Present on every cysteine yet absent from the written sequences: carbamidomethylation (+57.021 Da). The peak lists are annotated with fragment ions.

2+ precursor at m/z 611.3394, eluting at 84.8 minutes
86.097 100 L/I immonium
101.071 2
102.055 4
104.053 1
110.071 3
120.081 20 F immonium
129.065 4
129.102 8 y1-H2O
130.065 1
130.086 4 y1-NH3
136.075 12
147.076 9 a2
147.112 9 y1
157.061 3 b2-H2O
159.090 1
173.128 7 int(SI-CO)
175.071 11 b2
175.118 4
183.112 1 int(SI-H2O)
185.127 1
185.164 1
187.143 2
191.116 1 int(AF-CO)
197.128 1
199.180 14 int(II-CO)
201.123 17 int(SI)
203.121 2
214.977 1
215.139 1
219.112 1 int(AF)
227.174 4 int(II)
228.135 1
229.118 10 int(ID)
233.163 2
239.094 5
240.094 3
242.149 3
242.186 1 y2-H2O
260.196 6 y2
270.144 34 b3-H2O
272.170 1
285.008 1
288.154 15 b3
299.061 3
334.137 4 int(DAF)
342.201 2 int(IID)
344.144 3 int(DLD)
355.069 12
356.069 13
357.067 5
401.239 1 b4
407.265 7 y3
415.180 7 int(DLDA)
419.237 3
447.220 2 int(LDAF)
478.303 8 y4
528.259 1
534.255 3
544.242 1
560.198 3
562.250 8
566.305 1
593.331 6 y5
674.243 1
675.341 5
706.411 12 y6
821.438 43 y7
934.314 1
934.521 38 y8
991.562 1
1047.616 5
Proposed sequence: SSIIDLDAFLK - very strong, 99%
Formula: C56H92N12O18 | Matched intensity: 77% | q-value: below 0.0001 | Taxon: Nasonia vitripennis | Neutral mass: 1220.664 Da | Order not shown by the fragments: none

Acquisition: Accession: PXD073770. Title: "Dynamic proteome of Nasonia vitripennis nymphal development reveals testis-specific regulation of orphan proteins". This sample is of Nasonia vitripennis origin. The proteins were cleaved with trypsin. Instrument used: Q Exactive HF.